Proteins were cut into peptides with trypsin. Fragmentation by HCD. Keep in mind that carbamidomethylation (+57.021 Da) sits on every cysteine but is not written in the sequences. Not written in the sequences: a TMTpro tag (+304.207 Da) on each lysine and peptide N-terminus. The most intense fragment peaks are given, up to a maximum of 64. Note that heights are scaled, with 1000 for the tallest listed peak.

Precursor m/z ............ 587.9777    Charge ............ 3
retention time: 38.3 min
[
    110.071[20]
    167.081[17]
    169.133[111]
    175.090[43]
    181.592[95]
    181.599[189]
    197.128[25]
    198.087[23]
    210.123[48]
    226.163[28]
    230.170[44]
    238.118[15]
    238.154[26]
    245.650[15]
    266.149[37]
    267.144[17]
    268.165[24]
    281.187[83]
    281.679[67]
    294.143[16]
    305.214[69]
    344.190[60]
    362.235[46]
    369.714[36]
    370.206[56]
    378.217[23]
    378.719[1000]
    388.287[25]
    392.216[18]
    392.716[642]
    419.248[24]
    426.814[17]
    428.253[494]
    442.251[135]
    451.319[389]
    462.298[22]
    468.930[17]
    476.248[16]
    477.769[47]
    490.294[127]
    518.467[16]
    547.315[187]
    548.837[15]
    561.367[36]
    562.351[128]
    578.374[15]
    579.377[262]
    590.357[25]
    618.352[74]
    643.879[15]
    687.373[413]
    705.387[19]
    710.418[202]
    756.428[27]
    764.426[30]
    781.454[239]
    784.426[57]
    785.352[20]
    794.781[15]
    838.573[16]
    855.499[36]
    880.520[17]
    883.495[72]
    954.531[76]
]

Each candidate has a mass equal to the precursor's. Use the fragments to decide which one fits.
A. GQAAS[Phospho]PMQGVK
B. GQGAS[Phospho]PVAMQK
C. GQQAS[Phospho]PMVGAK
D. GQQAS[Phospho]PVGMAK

Option B, GQGAS[Phospho]PVAMQK. Totals of matched b and y ions: 4 for A, 11 for B, 6 for C and 6 for D.

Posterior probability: 99%
Fragment annotation: y1^2 at 226.163, PVA internal at 268.165, y2-17^2 at 281.679, intact tag at 305.214, b1 at 362.235, y1 at 451.319, a2 at 462.298, b2 at 490.294, b3 at 547.315, y2-18 at 561.367, y2-17 at 562.351, y2 at 579.377, a4 at 590.357, b4 at 618.352, b5-98 at 687.373, y3 at 710.418, y4-17 at 764.426, y4 at 781.454, b6-98 at 784.426, b5 at 785.352, y5 at 880.520, b7-98 at 883.495, b8-98 at 954.531